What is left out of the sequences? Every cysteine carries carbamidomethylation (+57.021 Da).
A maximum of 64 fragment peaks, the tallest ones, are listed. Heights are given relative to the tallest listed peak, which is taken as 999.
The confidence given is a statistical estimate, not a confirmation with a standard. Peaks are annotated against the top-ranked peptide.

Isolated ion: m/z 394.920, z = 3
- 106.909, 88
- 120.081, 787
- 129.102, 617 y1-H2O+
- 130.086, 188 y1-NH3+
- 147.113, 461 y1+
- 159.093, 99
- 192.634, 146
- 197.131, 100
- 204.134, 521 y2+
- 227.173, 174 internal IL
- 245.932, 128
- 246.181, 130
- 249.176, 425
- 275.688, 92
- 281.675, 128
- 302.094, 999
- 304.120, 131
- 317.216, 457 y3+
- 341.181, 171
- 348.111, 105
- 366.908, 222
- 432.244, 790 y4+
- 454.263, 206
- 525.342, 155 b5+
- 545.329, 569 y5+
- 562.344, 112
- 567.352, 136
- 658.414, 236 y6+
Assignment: VKSPILLDLGK (prob. 0.99)
Molecular formula: C55H99N13O15 | Theoretical neutral mass: 1181.7384 Da | Explained intensity: 50% | Backbone bonds with an ion: 6 of 10 | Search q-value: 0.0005 | Protein's organism: Liquorilactobacillus hordei | Measured neutral mass: 1181.738 Da | Order taken from the database: V1-I5

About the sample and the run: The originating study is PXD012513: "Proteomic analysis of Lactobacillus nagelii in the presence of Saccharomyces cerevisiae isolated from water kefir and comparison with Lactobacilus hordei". Sample details: organism: Liquorilactobacillus hordei; strain: TMW 1.1822; material: whole culture cells; treatment: none (single culture); time: 10 hour; medium: water kefir medium. The proteins underwent trypsin digestion. The spectra come from Q Exactive HF, and fragmentation was by HCD.